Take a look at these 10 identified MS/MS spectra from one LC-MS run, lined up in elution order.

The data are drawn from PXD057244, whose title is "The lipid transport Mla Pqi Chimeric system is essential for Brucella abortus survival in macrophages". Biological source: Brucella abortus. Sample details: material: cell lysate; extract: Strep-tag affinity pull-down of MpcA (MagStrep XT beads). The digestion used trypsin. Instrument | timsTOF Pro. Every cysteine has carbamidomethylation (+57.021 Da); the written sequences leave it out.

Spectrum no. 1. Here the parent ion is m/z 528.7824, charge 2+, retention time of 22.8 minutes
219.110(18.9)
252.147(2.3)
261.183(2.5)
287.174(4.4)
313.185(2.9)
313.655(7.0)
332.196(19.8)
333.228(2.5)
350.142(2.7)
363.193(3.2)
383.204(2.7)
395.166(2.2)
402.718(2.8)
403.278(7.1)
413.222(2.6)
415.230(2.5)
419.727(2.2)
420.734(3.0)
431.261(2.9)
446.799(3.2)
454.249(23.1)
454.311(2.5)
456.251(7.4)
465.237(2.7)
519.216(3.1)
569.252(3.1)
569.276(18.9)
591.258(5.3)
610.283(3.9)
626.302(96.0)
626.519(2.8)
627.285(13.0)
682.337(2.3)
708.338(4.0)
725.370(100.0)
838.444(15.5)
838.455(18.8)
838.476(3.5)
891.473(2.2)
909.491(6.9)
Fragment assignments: 454.249 -> y4; 569.276 -> y5 +D; 626.302 -> y6 +G; 313.655 -> y6(2+); 725.370 -> y7 +V; 363.193 -> y7(2+); 838.455 -> y8 +L; 419.727 -> y8(2+); 909.491 -> y9 +A; 219.110 -> b2 +FA; 332.196 -> b3 +L; 431.261 -> b4 +V; 708.338 -> y7-NH3; 891.473 -> y9-H2O; 395.166 -> int. DAAH
Possible peptides:
#1 FALVGDAAHR, probability 0.99
Backbone bonds with an ion: 6 of 9; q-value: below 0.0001

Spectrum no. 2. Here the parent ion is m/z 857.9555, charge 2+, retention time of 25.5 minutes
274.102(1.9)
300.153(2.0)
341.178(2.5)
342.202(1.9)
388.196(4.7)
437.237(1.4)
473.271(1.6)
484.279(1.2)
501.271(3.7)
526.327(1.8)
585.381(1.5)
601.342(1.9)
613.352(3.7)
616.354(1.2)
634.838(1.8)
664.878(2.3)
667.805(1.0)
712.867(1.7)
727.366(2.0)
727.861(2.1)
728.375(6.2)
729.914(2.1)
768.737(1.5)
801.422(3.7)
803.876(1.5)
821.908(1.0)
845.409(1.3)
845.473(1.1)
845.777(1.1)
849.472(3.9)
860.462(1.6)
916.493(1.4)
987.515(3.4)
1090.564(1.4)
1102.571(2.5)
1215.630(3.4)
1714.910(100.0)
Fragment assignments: 845.473 -> y8; 916.493 -> y9 +A; 987.515 -> y10 +A; 1102.571 -> y11 +D; 1215.630 -> y12 +L; 664.878 -> y13(2+) +L; 801.422 -> y16(2+) +SGE; 613.352 -> b6; 728.375 -> b7 +D; 1714.910 -> precursor
Possible peptides:
#1 LSGELLDAANNRGSAVK, probability 0.90
Backbone bonds with an ion: 7 of 16; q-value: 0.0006

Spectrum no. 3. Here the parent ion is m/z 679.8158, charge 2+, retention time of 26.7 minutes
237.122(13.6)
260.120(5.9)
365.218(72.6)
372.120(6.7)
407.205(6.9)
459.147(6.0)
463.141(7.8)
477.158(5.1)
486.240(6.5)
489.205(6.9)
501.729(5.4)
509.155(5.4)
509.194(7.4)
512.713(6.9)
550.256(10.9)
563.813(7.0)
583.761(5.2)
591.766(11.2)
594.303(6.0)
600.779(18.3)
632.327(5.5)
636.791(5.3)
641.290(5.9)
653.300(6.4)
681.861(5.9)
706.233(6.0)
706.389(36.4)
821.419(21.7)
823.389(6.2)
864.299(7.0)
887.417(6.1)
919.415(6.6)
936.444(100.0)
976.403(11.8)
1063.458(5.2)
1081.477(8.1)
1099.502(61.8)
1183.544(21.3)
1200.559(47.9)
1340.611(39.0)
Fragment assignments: 365.218 -> y3 +FAK; 706.389 -> y6 +NNI; 821.419 -> y7 +D; 936.444 -> y8 +D; 1099.502 -> y9 +Y; 550.256 -> y9(2+); 1200.559 -> y10 +T; 600.779 -> y10(2+); 260.120 -> b3 +SAT; 919.415 -> y8-NH3; 864.299 -> b8-NH3; 976.403 -> b9-H2O; 459.147 -> int. DDNN
Possible peptides:
#1 SATYDDNNIFAK, probability 0.99
Backbone bonds with an ion: 6 of 11; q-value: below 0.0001

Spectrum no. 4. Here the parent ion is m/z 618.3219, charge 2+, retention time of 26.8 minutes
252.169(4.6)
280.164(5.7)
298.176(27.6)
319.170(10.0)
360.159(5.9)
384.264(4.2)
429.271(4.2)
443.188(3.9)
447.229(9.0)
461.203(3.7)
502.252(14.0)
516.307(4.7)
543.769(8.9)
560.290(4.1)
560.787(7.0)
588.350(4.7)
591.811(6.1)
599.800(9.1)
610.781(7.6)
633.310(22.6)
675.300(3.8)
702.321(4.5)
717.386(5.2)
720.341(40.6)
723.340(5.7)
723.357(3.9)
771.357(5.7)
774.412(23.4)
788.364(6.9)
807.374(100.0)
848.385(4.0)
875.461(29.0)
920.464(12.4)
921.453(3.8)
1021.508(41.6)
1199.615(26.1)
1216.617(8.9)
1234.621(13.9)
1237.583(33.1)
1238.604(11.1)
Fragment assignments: 319.170 -> y3 +SGR; 447.229 -> y4 +Q; 633.310 -> y5 +W; 720.341 -> y6 +S; 807.374 -> y7 +S; 920.464 -> y8 +I; 1021.508 -> y9 +T; 429.271 -> b4; 516.307 -> b5 +S; 502.252 -> y9-H2O(2+); 298.176 -> b3-H2O
Possible peptides:
#1 LTTISSWQSGR, probability 0.99
Backbone bonds with an ion: 7 of 10; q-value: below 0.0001
Further peaks fit a co-eluting peptide: DPFTGEQITAR, charge 2, m/z 617.81; its peaks: 461.203 -> b4; 588.350 -> y5; 717.386 -> y6; 774.412 -> y7; 875.461 -> y8

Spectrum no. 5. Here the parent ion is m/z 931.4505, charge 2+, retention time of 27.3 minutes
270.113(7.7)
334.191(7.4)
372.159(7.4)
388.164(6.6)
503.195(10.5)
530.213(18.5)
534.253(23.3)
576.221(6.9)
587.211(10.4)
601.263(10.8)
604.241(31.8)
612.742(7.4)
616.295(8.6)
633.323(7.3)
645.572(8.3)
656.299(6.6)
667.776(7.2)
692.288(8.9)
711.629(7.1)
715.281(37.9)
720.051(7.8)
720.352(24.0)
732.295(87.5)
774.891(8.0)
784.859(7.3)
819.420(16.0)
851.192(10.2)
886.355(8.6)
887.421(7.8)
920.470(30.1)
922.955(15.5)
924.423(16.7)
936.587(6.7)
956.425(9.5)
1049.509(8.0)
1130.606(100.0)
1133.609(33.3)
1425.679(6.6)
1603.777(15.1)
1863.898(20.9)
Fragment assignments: 534.253 -> y5; 633.323 -> y6 +V; 720.352 -> y7 +S; 819.420 -> y8 +V; 920.470 -> y9 +T; 1130.606 -> y11 +PI; 388.164 -> b4; 503.195 -> b5 +D; 604.241 -> b6 +T; 732.295 -> b7 +Q; 616.295 -> y6-NH3; 887.421 -> y17-NH3(2+); 587.211 -> b6-NH3; 715.281 -> b7-NH3; 924.423 -> b9-H2O; 1425.679 -> b14-NH3
Possible peptides:
#1 AMNADTQPITVSVNSEGK, probability 0.99
Backbone bonds with an ion: 9 of 17; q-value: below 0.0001

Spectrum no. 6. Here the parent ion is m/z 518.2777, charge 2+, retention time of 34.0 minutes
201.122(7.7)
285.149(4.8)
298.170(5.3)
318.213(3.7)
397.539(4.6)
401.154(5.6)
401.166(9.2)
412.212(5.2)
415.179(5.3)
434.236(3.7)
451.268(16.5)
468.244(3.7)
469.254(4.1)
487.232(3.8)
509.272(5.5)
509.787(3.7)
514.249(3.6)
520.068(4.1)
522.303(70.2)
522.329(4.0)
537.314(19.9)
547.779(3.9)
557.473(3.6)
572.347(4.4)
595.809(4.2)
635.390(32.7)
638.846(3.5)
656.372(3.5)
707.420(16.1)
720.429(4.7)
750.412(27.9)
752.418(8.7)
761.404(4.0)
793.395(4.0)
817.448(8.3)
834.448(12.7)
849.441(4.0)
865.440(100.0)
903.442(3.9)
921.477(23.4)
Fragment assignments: 451.268 -> y3 +YIR; 522.303 -> y4 +A; 635.390 -> y5 +I; 750.412 -> y6 +D; 865.440 -> y7 +D; 401.166 -> b4; 514.249 -> b5 +I; 434.236 -> y3-NH3; 509.272 -> precursor-H2O(2+); 415.179 -> int. DDIA
Possible peptides:
#1 GIDDIAYIR, probability 0.99
Backbone bonds with an ion: 5 of 8; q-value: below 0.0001

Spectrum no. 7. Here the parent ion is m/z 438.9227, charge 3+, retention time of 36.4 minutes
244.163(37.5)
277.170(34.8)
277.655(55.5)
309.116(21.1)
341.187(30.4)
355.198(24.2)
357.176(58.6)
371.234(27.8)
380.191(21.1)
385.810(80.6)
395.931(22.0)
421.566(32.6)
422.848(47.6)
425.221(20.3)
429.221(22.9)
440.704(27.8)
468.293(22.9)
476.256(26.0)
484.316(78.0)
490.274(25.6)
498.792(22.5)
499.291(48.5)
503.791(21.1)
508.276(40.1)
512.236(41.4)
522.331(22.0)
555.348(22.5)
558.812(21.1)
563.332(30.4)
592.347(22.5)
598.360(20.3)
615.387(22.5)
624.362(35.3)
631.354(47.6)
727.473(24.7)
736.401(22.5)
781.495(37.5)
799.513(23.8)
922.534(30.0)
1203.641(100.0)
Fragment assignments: 244.163 -> y2 +PK; 727.473 -> y6; 592.347 -> y11(2+); 781.495 -> y7-NH3; 498.792 -> y9-NH3(2+)
Possible peptides:
#1 MGLQSALEKLPK, probability 0.90
Backbone bonds with an ion: 3 of 11; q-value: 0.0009

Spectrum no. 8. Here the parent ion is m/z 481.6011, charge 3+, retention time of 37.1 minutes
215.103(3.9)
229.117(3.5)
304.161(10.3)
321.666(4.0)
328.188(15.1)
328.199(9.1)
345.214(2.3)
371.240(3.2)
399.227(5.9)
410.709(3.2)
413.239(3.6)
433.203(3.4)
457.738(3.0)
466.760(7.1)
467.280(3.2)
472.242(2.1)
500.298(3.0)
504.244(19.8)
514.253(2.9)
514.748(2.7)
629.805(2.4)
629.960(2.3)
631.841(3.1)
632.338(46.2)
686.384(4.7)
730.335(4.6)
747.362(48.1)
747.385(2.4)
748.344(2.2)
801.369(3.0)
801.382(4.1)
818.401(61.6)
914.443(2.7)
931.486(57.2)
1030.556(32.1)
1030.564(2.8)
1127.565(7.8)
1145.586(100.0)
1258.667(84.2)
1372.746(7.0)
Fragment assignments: 304.161 -> y2 +ER; 433.203 -> y3 +E; 504.244 -> y4 +A; 632.338 -> y5 +K; 747.362 -> y6 +D; 818.401 -> y7 +A; 931.486 -> y8 +L; 1030.556 -> y9 +V; 1145.586 -> y10 +D; 1258.667 -> y11 +I; 686.384 -> y12(2+) +L; 413.239 -> b4; 730.335 -> y6-NH3; 801.369 -> y7-NH3; 914.443 -> y8-NH3; 457.738 -> y8-NH3(2+); 1127.565 -> y10-H2O; 215.103 -> int. DV; 229.117 -> int. ID; 328.188 -> int. IDV; 399.227 -> int. DVLA
Possible peptides:
#1 ALIDVLADKAEER, probability 0.99
Backbone bonds with an ion: 11 of 12; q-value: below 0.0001

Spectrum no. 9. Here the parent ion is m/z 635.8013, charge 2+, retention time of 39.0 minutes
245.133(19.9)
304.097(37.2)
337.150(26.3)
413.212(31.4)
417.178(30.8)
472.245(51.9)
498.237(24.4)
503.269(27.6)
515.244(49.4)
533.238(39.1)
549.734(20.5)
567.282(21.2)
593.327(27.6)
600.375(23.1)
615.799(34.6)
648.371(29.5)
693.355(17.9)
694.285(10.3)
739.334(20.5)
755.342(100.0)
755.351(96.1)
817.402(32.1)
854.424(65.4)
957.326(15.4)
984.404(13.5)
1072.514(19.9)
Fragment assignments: 567.282 -> y5; 755.351 -> y7 +GM; 854.424 -> y8 +V; 304.097 -> b3 +DGM; 417.178 -> b4 +I; 498.237 -> b5-H2O
Possible peptides:
#1 DGMIVGMSGFTR, probability 0.90
Backbone bonds with an ion: 4 of 11; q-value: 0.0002

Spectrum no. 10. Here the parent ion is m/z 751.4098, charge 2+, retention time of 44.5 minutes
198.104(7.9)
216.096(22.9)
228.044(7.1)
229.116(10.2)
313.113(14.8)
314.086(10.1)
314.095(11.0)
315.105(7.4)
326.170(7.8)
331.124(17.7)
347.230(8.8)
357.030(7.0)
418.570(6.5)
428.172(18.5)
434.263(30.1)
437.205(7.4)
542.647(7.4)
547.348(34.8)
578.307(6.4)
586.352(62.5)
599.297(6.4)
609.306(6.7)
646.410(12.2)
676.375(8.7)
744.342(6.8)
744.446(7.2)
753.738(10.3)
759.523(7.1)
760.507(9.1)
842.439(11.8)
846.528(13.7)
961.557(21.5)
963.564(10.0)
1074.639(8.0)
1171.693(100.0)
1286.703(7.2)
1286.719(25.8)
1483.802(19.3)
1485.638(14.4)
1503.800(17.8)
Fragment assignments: 347.230 -> y3 +VTK; 434.263 -> y4 +S; 547.348 -> y5 +I; 646.410 -> y6 +V; 846.528 -> y8 +SL; 961.557 -> y9 +D; 1074.639 -> y10 +L; 1171.693 -> y11 +P; 586.352 -> y11(2+); 1286.719 -> y12 +D; 216.096 -> b2 +NT; 331.124 -> b3 +D; 428.172 -> b4 +P; 313.113 -> b3-H2O; 314.095 -> b3-NH3; 229.116 -> int. LD; 326.170 -> int. DPL
Possible peptides:
#1 NTDPLDSLVISVTK, probability 0.99
Backbone bonds with an ion: 9 of 13; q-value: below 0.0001